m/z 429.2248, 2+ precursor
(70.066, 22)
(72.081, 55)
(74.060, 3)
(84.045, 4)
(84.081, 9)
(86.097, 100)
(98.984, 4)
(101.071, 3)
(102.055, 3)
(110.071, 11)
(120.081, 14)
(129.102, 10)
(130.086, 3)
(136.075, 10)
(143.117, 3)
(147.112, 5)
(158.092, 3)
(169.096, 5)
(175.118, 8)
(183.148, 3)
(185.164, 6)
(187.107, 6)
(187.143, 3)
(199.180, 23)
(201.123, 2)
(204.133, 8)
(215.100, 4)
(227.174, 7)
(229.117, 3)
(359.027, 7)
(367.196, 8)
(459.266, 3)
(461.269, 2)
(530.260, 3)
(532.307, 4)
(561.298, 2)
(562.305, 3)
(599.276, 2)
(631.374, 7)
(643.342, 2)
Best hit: VDLYYGK
Match probability: 99%
Calculated monoisotopic mass: 856.4331 Da
Error: +2.3 ppm
Matched intensity: 60%
Measured neutral mass: 856.435 Da
Annotation:
72.081,imm(V)
84.081,imm(K-NH3)
86.097,imm(L/I)
129.102,y1-H2O
130.086,y1-NH3
136.075,imm(Y)
147.112,y1
187.107,a2
201.123,int. DL-CO
204.133,y2
215.100,b2
229.117,int. DL
367.196,y3
530.260,y4
643.342,y5

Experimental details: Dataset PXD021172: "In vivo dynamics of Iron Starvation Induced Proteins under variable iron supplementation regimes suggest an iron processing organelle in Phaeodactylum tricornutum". The sample analysed here came from Phaeodactylum tricornutum. Conditions of this sample: material: cells. Proteins were digested with trypsin. Measured on Q Exactive Plus.